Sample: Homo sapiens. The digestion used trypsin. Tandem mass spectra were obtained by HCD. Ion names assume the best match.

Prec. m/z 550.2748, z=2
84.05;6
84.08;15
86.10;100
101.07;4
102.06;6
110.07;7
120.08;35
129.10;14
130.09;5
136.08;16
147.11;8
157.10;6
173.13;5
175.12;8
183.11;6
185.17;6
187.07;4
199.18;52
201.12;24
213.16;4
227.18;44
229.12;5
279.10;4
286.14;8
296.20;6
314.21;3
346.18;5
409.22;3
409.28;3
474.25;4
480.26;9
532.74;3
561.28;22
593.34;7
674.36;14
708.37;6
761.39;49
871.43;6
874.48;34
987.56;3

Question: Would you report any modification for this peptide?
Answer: No, none to report.

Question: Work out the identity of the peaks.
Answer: 175.12 is y1+, 409.22 is y3+, 480.26 is y4+, 593.34 is y5+, 708.37 is y6+, 871.43 is y7+, 229.12 is b2+, 102.06 is a1+, 201.12 is a2+, 84.05 is Imm-E-H2O, 86.10 is Imm-L/I, 120.08 is Imm-F, 136.08 is Imm-Y

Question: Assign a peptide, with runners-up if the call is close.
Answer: EVYDIAFSR 99%

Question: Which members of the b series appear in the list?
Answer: b2.

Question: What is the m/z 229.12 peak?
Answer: Identity of m/z 229.12: b2+ - the first 2 residues (EV), charge 1+.